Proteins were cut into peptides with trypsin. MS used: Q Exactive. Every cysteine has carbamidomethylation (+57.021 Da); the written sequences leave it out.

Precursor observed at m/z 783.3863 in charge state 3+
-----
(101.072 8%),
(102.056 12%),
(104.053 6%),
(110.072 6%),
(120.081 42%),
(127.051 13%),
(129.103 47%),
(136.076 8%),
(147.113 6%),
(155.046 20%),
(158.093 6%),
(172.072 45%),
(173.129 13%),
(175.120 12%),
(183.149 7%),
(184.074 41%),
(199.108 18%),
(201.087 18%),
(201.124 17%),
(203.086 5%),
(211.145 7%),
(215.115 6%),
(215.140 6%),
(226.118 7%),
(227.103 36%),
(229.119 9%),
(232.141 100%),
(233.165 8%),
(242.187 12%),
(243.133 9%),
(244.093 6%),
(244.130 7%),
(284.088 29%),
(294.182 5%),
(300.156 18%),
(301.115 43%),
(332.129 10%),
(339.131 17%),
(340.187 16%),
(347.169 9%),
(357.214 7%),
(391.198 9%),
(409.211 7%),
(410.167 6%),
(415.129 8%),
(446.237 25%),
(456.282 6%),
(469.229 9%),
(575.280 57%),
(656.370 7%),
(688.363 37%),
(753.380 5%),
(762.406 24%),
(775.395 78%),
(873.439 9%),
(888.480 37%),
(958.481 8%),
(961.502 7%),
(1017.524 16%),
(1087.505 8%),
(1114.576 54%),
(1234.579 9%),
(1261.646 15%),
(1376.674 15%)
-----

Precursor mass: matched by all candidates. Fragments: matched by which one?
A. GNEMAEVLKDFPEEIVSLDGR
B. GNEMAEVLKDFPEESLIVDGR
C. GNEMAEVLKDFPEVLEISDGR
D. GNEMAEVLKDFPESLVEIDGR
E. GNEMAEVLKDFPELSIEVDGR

Select E (GNEMAEVLKDFPELSIEVDGR). Tally of matched b and y ions: 12 for A, 13 for B, 12 for C, 13 for D and 16 for E.

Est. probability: 99%
Explained peaks:
- 102.056: immonium E
- 104.053: immonium M
- 120.081: immonium F
- 155.046: b2-NH3
- 158.093: y1-NH3
- 172.072: b2
- 173.129: int LS-CO
- 175.120: y1
- 199.108: int PE-CO
- 201.087: int AE
- 201.124: int LS
- 203.086: int MA
- 215.115: y2-NH3
- 215.140: int EL-CO
- 227.103: int PE
- 229.119: int EV
- 232.141: y2
- 242.187: int LK
- 243.133: int EL
- 244.093: int NE
- 244.130: int KD
- 284.088: b3-NH3
- 300.156: int AEV
- 301.115: b3
- 332.129: int EMA
- 340.187: int PEL
- 347.169: y3
- 357.214: int LKD
- 391.198: int KDF
- 415.129: b4-NH3
- 446.237: y4
- 456.282: int VLKD
- 575.280: y5
- 688.363: y6
- 775.395: y7
- 888.480: y8
- 1017.524: y9
- 1087.505: b10
- 1114.576: y10
- 1234.579: b11
- 1261.646: y11
- 1376.674: y12